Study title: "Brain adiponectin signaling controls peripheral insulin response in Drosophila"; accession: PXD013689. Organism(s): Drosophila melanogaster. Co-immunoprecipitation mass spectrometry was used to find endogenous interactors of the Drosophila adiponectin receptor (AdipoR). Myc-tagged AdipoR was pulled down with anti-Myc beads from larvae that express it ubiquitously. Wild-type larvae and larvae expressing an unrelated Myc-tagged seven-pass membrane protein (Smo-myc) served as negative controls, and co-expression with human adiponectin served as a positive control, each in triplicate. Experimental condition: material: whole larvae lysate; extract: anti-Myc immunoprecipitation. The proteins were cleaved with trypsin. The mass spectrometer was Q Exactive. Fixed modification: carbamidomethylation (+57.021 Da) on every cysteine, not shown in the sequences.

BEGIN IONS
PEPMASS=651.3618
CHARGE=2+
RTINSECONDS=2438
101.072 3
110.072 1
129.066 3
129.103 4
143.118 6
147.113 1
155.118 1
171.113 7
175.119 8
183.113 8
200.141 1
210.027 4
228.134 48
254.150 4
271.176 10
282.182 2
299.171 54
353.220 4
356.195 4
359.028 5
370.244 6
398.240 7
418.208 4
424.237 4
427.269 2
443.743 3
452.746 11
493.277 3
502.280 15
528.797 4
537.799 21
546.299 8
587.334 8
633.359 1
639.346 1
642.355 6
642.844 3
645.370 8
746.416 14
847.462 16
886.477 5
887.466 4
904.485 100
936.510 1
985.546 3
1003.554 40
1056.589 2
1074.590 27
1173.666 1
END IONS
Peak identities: 904.49 [y8]; 299.17 [b4]; 228.13 [b3]; 1003.55 [y9]; 1074.59 [y10]; 537.80 [y10²⁺]; 847.46 [y7]; 502.28 [y9²⁺]; 746.42 [y6]; 452.75 [y8²⁺]; 271.18 [a4]; 587.33 [y11²⁺]; 175.12 [y1]; 546.30 [y4]; 645.37 [y5]; 398.24 [b5]; 171.11 [internal-AV]; 642.36 [precursor-H2O²⁺]; 370.24 [a5]; 143.12 [internal-AV-CO]; 886.48 [y8-H2O]; 418.21 [y3]; 424.24 [y7²⁺]; 887.47 [y8-NH3]; 528.80 [y10-H2O²⁺]; 443.74 [y8-H2O²⁺]; 642.84 [precursor-NH3²⁺]; 101.07 [a2]; 985.55 [y9-H2O]; 129.07 [b2]; 493.28 [y9-H2O²⁺]; 1056.59 [y10-H2O]; 1173.67 [y11]; 200.14 [a3]; 639.35 [b8-H2O]
Sequences that fit:
  GAVAVGTTVKNER, 99%
Matched intensity: 92%
Bond coverage: 10 of 12
From protein: LP12049p (Dmel\CG5506, Q9VVM2)
Protein's organism: Drosophila melanogaster
Precursor neutral mass: 1300.709 Da
Stretches of unproven order: G1-A2, N11-E12